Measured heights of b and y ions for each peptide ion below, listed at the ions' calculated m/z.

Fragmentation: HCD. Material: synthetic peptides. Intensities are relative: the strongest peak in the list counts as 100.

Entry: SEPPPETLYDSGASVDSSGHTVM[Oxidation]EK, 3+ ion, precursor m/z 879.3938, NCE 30
147.11 <15> <y1>; 217.08 <29> <b2>; 496.23 <73> <y9^2+>; 623.31 <28> <y5>; 760.37 <29> <y6>; 817.39 <29> <y7>; 991.45 <31> <y9>; 1106.48 <100> <y10>
1113.50 <67> <y21^2+>; 1162.02 <69> <y22^2+>; 1292.58 <23> <y12>

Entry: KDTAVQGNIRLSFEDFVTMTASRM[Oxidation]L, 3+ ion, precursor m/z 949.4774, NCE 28
132.10 <18> <y1>; 244.13 <64> <b2>; 279.14 <26> <y2>; 345.18 <14> <b3>; 416.21 <18> <b4>; 515.28 <48> <b5>; 522.27 <29> <y4>; 542.30 <11> <b10^2+>
593.31 <16> <y5>; 643.34 <12> <b6>; 694.36 <29> <y6>; 780.41 <26> <b14^2+>; 814.41 <19> <b8>; 825.40 <43> <y7>; 837.93 <100> <b15^2+>; 911.46 <44> <b16^2+>
926.44 <88> <y8>; 960.47 <20> <y16^2+>; 960.99 <49> <b17^2+>; 1011.52 <18> <b18^2+>; 1025.51 <31> <y9>; 1077.04 <17> <b19^2+>; 1102.55 <61> <y19^2+>; 1166.57 <87> <y20^2+>
1172.58 <38> <y10>; 1216.11 <35> <y21^2+>; 1251.63 <24> <y22^2+>; 1302.15 <31> <y23^2+>; 1359.66 <35> <y24^2+>

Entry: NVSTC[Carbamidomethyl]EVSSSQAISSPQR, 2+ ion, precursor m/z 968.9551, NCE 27
175.12 <12> <y1>; 214.12 <25> <b2>; 400.23 <28> <y3>; 487.26 <27> <y9^2+>; 487.26 <27> <y4>; 574.29 <64> <y11^2+>; 574.29 <64> <y5>; 687.38 <22> <y6>
758.42 <21> <y7>; 973.51 <29> <y9>; 1060.54 <33> <y10>; 1147.57 <100> <y11>; 1246.64 <31> <y12>; 1375.68 <18> <y13>; 1535.71 <16> <y14>; 1636.76 <14> <y15>

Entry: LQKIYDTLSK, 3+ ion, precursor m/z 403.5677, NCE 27
147.11 <39> <y1>; 174.12 <2> <y3^2+>; 224.64 <7> <y4^2+>; 234.14 <100> <y2>; 242.15 <38> <b2>; 282.16 <2> <y5^2+>; 323.70 <2> <b5^2+>; 347.23 <38> <y3>
363.69 <7> <y6^2+>; 370.24 <22> <b3>; 381.21 <11> <b6^2+>; 420.23 <3> <y7^2+>; 431.74 <4> <b7^2+>; 448.28 <80> <y4>; 483.33 <22> <b4>; 484.28 <77> <y8^2+>
488.28 <13> <b8^2+>; 531.80 <5> <b9^2+>; 548.31 <33> <y9^2+>; 563.30 <84> <y5>; 646.39 <3> <b5>; 726.37 <87> <y6>; 761.42 <4> <b6>; 839.45 <62> <y7>
862.47 <6> <b7>; 967.55 <2> <y8>; 975.55 <1> <b8>

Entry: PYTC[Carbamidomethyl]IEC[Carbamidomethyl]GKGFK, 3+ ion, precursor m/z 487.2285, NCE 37
147.11 <65> <y1>; 261.12 <68> <b2>; 294.18 <16> <y2>; 348.68 <8> <y6^2+>; 351.20 <65> <y3>; 362.17 <43> <b3>; 479.30 <18> <y4>; 522.20 <53> <b4>
536.32 <62> <y5>; 549.76 <12> <y9^2+>; 600.28 <12> <y10^2+>; 635.29 <8> <b5>; 696.35 <91> <y6>; 825.39 <100> <y7>; 938.48 <58> <y8>; 1098.51 <22> <y9>
1199.55 <5> <y10>

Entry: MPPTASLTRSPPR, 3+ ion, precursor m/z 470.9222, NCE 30
175.12 <8> <y1>; 229.10 <3> <b2>; 272.17 <1> <y2>; 326.15 <1> <b3>; 369.22 <2> <y3>; 456.26 <2> <y4>; 492.78 <4> <y9^2+>; 543.31 <10> <y10^2+>
591.83 <100> <y11^2+>; 640.36 <27> <y12^2+>

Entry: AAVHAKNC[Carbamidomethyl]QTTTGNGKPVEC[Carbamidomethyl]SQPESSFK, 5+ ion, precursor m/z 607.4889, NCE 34
143.08 <5> <b2>; 147.11 <11> <y1>; 242.15 <3> <b3>; 294.18 <7> <y2>; 347.67 <33> <y6^2+>; 379.21 <10> <b4>; 381.21 <8> <y3>; 450.25 <8> <b5>
468.25 <24> <y4>; 490.74 <4> <b9^2+>; 541.26 <12> <b10^2+>; 565.27 <2> <y15^3+>; 579.62 <4> <b17^3+>; 584.27 <3> <y16^3+>; 591.79 <6> <b11^2+>; 597.29 <13> <y5>
599.76 <2> <y10^2+>; 612.64 <12> <b18^3+>; 642.31 <3> <b12^2+>; 655.66 <12> <b19^3+>; 694.34 <100> <y6>; 709.00 <4> <b20^3+>; 727.84 <5> <b14^2+>; 756.35 <13> <b15^2+>
820.40 <5> <b16^2+>; 822.40 <3> <y7>; 847.40 <2> <y15^2+>; 852.41 <2> <b8>; 909.43 <4> <y8>; 980.47 <3> <b9>

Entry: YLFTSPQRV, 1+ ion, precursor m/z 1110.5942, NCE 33
274.19 <14> <y2>; 277.15 <100> <b2>; 424.22 <22> <b3>; 499.30 <74> <y4>; 525.27 <14> <b4>; 586.33 <39> <y5>; 687.38 <18> <y6>; 834.45 <15> <y7>
993.52 <77> <b8>

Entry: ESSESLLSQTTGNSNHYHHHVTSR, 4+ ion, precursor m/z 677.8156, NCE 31
175.12 <6> <y1>; 217.08 <39> <b2>; 300.17 <8> <y5^2+>; 304.11 <21> <b3>; 363.20 <9> <y3>; 368.70 <8> <y6^2+>; 433.16 <2> <b4>; 437.23 <3> <y7^2+>
462.27 <8> <y4>; 515.91 <5> <y13^3+>; 518.76 <4> <y8^2+>; 549.59 <10> <y14^3+>; 583.27 <22> <y15^3+>; 587.29 <8> <y9^2+>; 599.33 <17> <y5>; 625.96 <13> <y16^3+>
633.27 <7> <b6>; 644.31 <6> <y10^2+>; 654.97 <55> <y17^3+>; 687.82 <11> <y11^2+>; 692.66 <42> <y18^3+>; 730.36 <14> <y19^3+>; 736.38 <12> <y6>; 744.85 <13> <y12^2+>
746.36 <6> <b7>; 759.37 <17> <y20^3+>; 773.36 <54> <y13^2+>; 802.38 <5> <y21^3+>; 823.88 <69> <y14^2+>; 831.39 <9> <y22^3+>; 873.44 <8> <y7>; 874.40 <100> <y15^2+>
938.43 <20> <y16^2+>; 981.95 <57> <y17^2+>; 1038.49 <20> <y18^2+>

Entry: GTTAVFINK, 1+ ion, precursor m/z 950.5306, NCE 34
147.11 <11> <y1>; 159.08 <3> <b2>; 260.12 <9> <b3>; 261.16 <100> <y2>; 331.16 <90> <b4>; 374.24 <52> <y3>; 430.23 <66> <b5>; 521.31 <90> <y4>
577.30 <38> <b6>; 620.38 <21> <y5>; 690.38 <10> <b7>; 691.41 <9> <y6>; 792.46 <6> <y7>

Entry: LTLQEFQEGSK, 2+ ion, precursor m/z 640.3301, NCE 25
147.11 <5> <y1>; 215.14 <59> <b2>; 234.14 <5> <y2>; 291.17 <19> <y3>; 328.22 <4> <b3>; 348.17 <1> <y6^2+>; 420.21 <17> <y4>; 456.28 <13> <b4>
476.72 <18> <y8^2+>; 533.26 <79> <y9^2+>; 548.27 <16> <y5>; 583.79 <18> <y10^2+>; 585.32 <10> <b5>; 695.34 <50> <y6>; 732.39 <4> <b6>; 824.38 <100> <y7>
860.45 <3> <b7>; 952.44 <90> <y8>; 989.49 <3> <b8>; 1046.52 <1> <b9>; 1065.52 <77> <y9>; 1133.55 <1> <b10>; 1166.57 <19> <y10>